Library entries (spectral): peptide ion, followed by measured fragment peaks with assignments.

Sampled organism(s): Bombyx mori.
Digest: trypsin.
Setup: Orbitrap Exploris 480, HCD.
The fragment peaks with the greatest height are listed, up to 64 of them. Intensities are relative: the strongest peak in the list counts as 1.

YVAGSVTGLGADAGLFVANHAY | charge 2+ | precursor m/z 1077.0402
(209.104 0.115) "HA internal" / (216.098 0.125) "AGS internal" / (226.119 0.092) / (228.136 0.076) "VAG internal" / (235.145 0.806) "a2" / (243.109 0.114)
(252.109 0.116) "NH internal" / (263.140 0.566) "b2" / (269.162 0.119) / (297.156 0.263) / (315.168 0.088) "VAGS internal" / (323.146 0.179) "ANH internal"
(332.161 0.103) / (334.177 0.148) "b3" / (390.177 0.310) "y3" / (391.198 0.078) "b4" / (394.183 0.101) "ANHA internal" / (398.206 0.089)
(406.169 0.084) / (432.227 0.083) "FVAN internal" / (433.212 0.082) / (450.237 0.154) "a5" / (460.219 0.304) "b5-H2O" / (473.243 0.081)
(478.230 0.177) "b5" / (497.276 0.096) / (504.218 0.244) "y4" / (531.295 0.089) / (549.308 0.084) / (559.293 0.162) "b6-H2O"
(568.312 0.111) / (575.260 0.387) "y5" / (640.324 0.079) / (660.331 0.084) "b7-H2O" / (674.330 0.276) "y6" / (717.361 0.084) "b8-H2O"
(731.373 0.103) / (802.414 0.085) / (810.433 0.117) / (821.396 0.354) "y7" / (881.460 0.080) / (934.481 0.090) "y8"
(991.504 0.275) "y9" / (996.490 0.081) / (1053.518 0.167) / (1062.542 0.320) "y10" / (1124.545 0.182) / (1177.569 0.233) "y11"
(1223.635 0.095) / (1248.607 0.192) "y12" / (1288.600 0.168) "y13-NH3" / (1294.635 0.085) / (1305.626 1.000) "y13" / (1324.666 0.102)
(1395.726 0.095) / (1418.724 0.198) "y14" / (1458.699 0.088) "y15-NH3" / (1475.734 0.578) "y15" / (1559.757 0.107) "y16-NH3" / (1576.781 0.771) "y16"
(1675.856 0.148) "y17" / (1762.887 0.091) "y18" / (1819.910 0.130) "y19" / (1890.954 0.115) "y20"
How sure: very high

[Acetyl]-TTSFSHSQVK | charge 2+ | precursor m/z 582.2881
(129.103 0.869) "y1-H2O" / (130.087 0.472) "y1-NH3" / (136.076 0.289) / (144.066 0.304) "b1" / (147.113 0.725) "y1" / (157.134 0.163)
(161.093 0.199) "TS-CO internal" / (175.120 0.299) / (181.098 0.103) / (185.129 0.175) / (189.087 0.164) "TS internal" / (207.113 0.179)
(209.093 0.462) / (215.140 0.241) / (216.099 0.133) "SQ internal" / (225.099 0.145) "SH internal" / (227.103 0.750) "b2-H2O" / (230.144 0.124)
(246.182 0.278) "y2" / (255.146 0.146) / (281.641 0.115) / (296.125 0.413) / (299.670 0.104) "y5++" / (314.135 0.531) "b3-H2O"
(323.176 0.516) / (332.147 0.146) "b3" / (343.187 0.131) "y6++" / (374.240 0.116) "y3" / (416.720 0.247) "y7++" / (425.217 0.183)
(440.190 0.138) "SHSQ internal" / (460.237 0.308) "y8++" / (461.274 0.554) "y4" / (501.755 0.103) "y9-H2O++" / (510.761 0.363) "y9++" / (539.259 0.203)
(545.281 0.132) / (564.280 0.192) / (575.955 0.101) / (576.287 0.105) / (587.259 0.108) / (598.333 0.451) "y5"
(628.322 0.101) / (656.296 0.106) / (673.339 0.247) / (674.290 0.119) / (685.367 1.000) "y6" / (743.345 0.125)
(773.358 0.158) / (775.340 0.099) / (814.414 0.115) / (832.433 0.753) "y7" / (833.392 0.434) / (870.432 0.143)
(874.406 0.107) / (900.387 0.152) "b8-H2O" / (901.434 0.117) / (918.400 0.206) "b8" / (919.465 0.722) "y8" / (980.439 0.323)
(1017.468 0.110) "b9" / (1020.513 0.304) "y9" / (1051.477 0.206) / (1098.545 0.152)
How sure: very high

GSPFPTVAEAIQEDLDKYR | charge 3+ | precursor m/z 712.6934
(159.092 0.069) / (171.113 0.177) "VA internal" / (173.129 0.060) "TV-CO internal" / (175.120 0.151) "y1" / (181.098 0.213) "PT-H2O internal" / (193.098 0.047)
(199.108 0.226) "PT internal" / (201.088 0.059) "AE internal" / (201.124 0.072) "TV internal" / (217.134 1.000) "PF-CO internal" / (224.104 0.241) "b3-H2O" / (233.129 0.057)
(233.166 0.044) / (237.124 0.138) / (241.192 0.094) / (242.115 0.084) "b3" / (242.151 0.056) "IQ internal" / (245.129 0.297) "PF internal"
(261.125 0.066) / (269.188 0.066) / (272.126 0.072) "AEA internal" / (280.167 0.192) "PTV-H2O internal" / (298.178 0.127) "PTV internal" / (332.162 0.047) "SPF internal"
(338.183 0.065) "y2" / (361.188 0.088) / (369.215 0.118) "PTVA internal" / (371.193 0.048) "IQE internal" / (466.279 0.185) "y3" / (478.268 0.250)
(498.258 0.115) "PTVAE internal" / (525.252 0.049) "y8-NH3++" / (551.286 0.075) / (569.295 0.196) "PTVAEA internal" / (581.307 0.072) "y4" / (583.304 0.144)
(591.355 0.056) / (625.825 0.055) "y10++" / (682.382 0.063) / (690.348 0.058) "y11++" / (694.393 0.136) "y5" / (725.865 0.167) "y12++"
(775.399 0.156) "y13++" / (809.417 0.157) "y6" / (813.417 0.044) / (825.924 0.120) "y14++" / (865.460 0.050) / (865.945 0.067) "y15-NH3++"
(874.452 0.646) "y15++" / (875.940 0.050) / (883.397 0.078) / (938.462 0.250) "y7" / (947.987 0.066) "y16++" / (948.487 0.084) "y16++ M+1"
(1043.413 0.057) / (1048.506 0.051) "y8-H2O" / (1049.497 0.109) "y8-NH3" / (1066.521 0.421) "y8" / (1156.509 0.072) / (1179.606 0.269) "y9"
(1250.643 0.269) "y10" / (1379.686 0.178) "y11" / (1450.725 0.229) "y12" / (1549.784 0.061) "y13"
How sure: very high

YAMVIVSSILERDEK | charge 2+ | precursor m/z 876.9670
(159.092 0.059) / (173.093 0.066) / (173.129 0.089) "SI-CO internal" / (175.120 0.152) / (185.165 0.074) "VI-CO internal" / (201.086 0.073)
(201.123 0.055) "SI internal" / (203.122 0.143) "MV-CO internal" / (207.114 0.207) "a2" / (213.160 0.061) "VI internal" / (217.135 0.072) / (231.117 0.129) "MV internal"
(235.108 0.667) "b2" / (245.130 0.058) / (258.146 0.082) "y2-H2O" / (262.118 0.076) / (276.158 0.081) "y2" / (302.153 0.102) "AMV internal"
(321.128 0.184) / (344.201 0.067) "MVI internal" / (366.149 0.662) "b3" / (373.153 0.133) / (391.236 0.303) / (415.240 0.069) "AMVI internal"
(437.223 0.227) "a4" / (447.263 0.077) / (458.242 0.063) / (465.218 0.393) "b4" / (547.288 0.078) "y4" / (550.308 0.078) "a5"
(559.213 0.063) / (578.304 0.147) "b5" / (588.313 0.214) "y10++" / (629.268 0.078) / (630.253 0.068) / (644.861 0.061) "y11++"
(676.328 0.083) "y5" / (701.399 0.165) / (759.919 0.082) "y13++" / (789.414 0.161) "y6" / (830.439 0.220) / (859.448 0.091)
(902.499 0.108) "y7" / (943.524 0.311) / (948.471 0.061) / (989.529 0.263) "y8" / (1020.502 0.064) / (1021.497 0.067)
(1047.534 0.078) / (1058.540 0.055) / (1076.562 0.898) "y9" / (1106.588 0.391) / (1134.588 0.064) / (1157.620 0.059) "y10-H2O"
(1158.616 0.061) "y10-H2O M+1" / (1160.621 0.073) / (1175.631 1.000) "y10" / (1208.606 0.061) / (1288.717 0.824) "y11" / (1291.663 0.104)
(1387.785 0.218) "y12" / (1405.719 0.075) / (1477.771 0.089) "b13" / (1518.828 0.089) "y13"
How sure: very high

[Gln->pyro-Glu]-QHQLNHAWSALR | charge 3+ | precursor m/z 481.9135
(153.102 0.316) / (159.092 0.206) "imm. W" / (169.098 0.097) / (170.037 0.530) / (171.150 0.087) / (175.119 0.472) "y1"
(181.097 0.271) / (183.150 0.094) / (185.165 0.103) / (199.145 0.339) / (207.113 0.083) / (211.145 0.096)
(214.120 0.083) / (221.104 0.433) "a2" / (227.140 0.211) / (228.137 0.093) / (228.650 0.138) / (244.166 0.107)
(245.096 0.589) / (249.099 0.480) "b2" / (260.143 0.103) / (262.141 0.201) / (278.154 1.000) / (283.143 0.156)
(312.696 0.080) / (338.184 0.080) / (343.162 0.124) / (344.166 0.156) / (348.665 0.174) / (357.178 0.333)
(359.242 0.085) "y3" / (362.663 0.092) "b6-NH3++" / (371.178 0.241) "b6++" / (377.156 0.273) "b3" / (393.183 0.145) / (428.262 0.079) "y4-H2O"
(442.227 0.110) / (446.203 0.150) / (446.274 0.337) "y4" / (450.236 0.332) / (456.295 0.300) / (458.210 0.156)
(458.298 0.164) / (490.245 0.091) "b4" / (506.261 0.088) / (527.334 0.150) / (571.293 0.112) / (572.269 0.248)
(592.327 0.078) / (604.286 0.228) "b5" / (620.309 0.204) / (622.321 0.319) / (624.385 0.649) / (632.354 0.657) "y5"
(686.318 0.342) / (703.390 0.429) "y6" / (719.377 0.460) / (735.331 0.441) / (741.355 0.082) / (802.414 0.419)
(806.370 0.253) / (821.414 0.102) / (863.445 0.107) / (866.415 0.246)
How sure: very high